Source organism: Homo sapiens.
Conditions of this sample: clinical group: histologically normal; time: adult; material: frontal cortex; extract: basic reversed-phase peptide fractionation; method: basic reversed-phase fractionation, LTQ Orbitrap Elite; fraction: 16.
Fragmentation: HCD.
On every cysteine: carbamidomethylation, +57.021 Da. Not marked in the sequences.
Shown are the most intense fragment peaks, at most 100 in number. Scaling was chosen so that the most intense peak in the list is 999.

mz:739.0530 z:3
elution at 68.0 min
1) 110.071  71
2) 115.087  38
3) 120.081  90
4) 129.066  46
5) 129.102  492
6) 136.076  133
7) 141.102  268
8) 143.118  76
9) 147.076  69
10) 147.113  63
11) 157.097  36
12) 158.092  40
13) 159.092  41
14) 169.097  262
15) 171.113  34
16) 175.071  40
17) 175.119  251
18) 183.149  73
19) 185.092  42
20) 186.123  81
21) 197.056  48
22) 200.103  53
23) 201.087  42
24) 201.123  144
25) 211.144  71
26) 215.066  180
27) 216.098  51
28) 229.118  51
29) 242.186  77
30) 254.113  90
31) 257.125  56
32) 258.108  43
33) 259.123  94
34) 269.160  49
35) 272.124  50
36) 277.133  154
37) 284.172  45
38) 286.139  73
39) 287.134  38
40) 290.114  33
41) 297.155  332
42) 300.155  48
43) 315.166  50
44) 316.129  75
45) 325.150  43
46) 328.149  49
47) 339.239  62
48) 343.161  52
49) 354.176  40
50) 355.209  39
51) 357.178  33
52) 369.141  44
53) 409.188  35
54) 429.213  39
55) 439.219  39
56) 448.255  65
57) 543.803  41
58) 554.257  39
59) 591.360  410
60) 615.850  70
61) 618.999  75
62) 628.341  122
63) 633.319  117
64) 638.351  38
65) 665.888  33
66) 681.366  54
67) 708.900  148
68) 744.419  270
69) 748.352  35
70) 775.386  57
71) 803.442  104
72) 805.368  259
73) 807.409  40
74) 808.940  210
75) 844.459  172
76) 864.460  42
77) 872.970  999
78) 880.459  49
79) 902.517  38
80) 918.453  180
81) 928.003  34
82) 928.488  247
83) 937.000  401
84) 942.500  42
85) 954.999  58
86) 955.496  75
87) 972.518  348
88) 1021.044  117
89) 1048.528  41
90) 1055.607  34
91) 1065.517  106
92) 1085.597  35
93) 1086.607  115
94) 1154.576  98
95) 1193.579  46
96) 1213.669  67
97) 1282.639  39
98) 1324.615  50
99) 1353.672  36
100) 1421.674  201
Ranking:
1. SSPAQGAEASVSALRPDLGFVR, 99%
Formula: C95H155N29O32
Monoisotopic mass: 2214.1393 Da
Precursor error: -1.0 ppm
Share of listed intensity explained: 58%
Bond coverage: 12 of 21
Taxon: Homo sapiens
Observed mass: 2214.137 Da
Assigned peaks: 872.970 (y17^2); 591.360 (y5); 937.000 (y18^2); 972.518 (y19^2); 297.155 (internal-PAQ); 744.419 (y14^2); 141.102 (internal-PA-28); 169.097 (internal-PA); 175.119 (y1); 928.488 (y18-17^2); 808.940 (y15^2); 844.459 (y16^2); 708.900 (y13^2); 201.123 (internal-DL-28); 1021.044 (y20^2); 803.442 (y7); 254.113 (b3-18); 120.081 (immonium F); 143.118 (internal-LG-28); 286.139 (internal-DLG); 615.850 (y11^2); 147.076 (a2); 1213.669 (y11-17); 257.125 (internal-AQG); 200.103 (internal-AQ); 343.161 (b4); 229.118 (internal-DL); 272.124 (b3); 315.166 (a4); 129.066 (internal-GA); 325.150 (b4-18); 258.108 (internal-GAE); 185.092 (internal-SP); 864.460 (y17-17^2); 201.087 (internal-AE); 354.176 (internal-PAQG); 175.071 (b2); 158.092 (y1-17); 554.257 (internal-PAQGAE); 157.097 (internal-SP-28); 171.113 (internal-LG); 1055.607 (y9-17)